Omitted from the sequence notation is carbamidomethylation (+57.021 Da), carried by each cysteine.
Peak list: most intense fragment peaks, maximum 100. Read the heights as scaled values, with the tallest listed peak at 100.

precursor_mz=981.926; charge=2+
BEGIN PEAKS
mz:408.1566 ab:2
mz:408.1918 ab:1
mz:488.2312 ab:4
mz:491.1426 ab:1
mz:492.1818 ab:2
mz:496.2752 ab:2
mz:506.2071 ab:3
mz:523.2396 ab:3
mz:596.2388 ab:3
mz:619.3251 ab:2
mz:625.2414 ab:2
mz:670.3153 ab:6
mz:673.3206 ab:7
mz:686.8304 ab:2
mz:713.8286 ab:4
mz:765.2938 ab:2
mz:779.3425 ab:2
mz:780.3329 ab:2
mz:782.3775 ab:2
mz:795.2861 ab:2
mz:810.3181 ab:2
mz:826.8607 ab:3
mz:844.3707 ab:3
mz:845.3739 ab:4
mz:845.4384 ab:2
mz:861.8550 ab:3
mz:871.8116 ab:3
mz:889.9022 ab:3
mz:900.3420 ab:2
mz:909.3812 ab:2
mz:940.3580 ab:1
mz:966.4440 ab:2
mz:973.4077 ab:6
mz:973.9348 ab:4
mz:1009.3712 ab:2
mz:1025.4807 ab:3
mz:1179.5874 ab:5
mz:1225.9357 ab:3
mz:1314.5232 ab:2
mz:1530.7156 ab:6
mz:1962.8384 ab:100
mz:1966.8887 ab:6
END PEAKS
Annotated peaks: 673.3206 -> y6, 1179.5874 -> y11, 670.3153 -> y12^2, 713.8286 -> y13^2, 408.1566 -> b3, 940.3580 -> b8, 596.2388 -> b10^2, 973.4077 -> p-NH3^2, 1962.8384 -> p
Proposed sequence: FEMESCGVNHVEGGWPK 90%
Matched intensity: 60%; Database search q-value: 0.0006; From protein: Dynein axonemal intermediate chain 2 (Dnai2, A2AC93); Protein positions: 67-83; Protein's organism: Mus musculus; Observed mass: 1961.837 Da; Stretches of unproven order: F1-M3, G7-V8, N9-H10, E12-K17

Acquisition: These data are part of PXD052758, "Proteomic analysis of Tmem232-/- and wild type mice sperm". This sample is of Mus musculus origin. Recorded for this sample: material: sperm from caudal epididymis; time: 8 weeks old; multiplexed genotypes: Tmem232 knockout and wild type. Cleavage enzyme: trypsin. Data were collected on timsTOF Pro. The software merged each recognised isotope cluster into one peak at charge 1.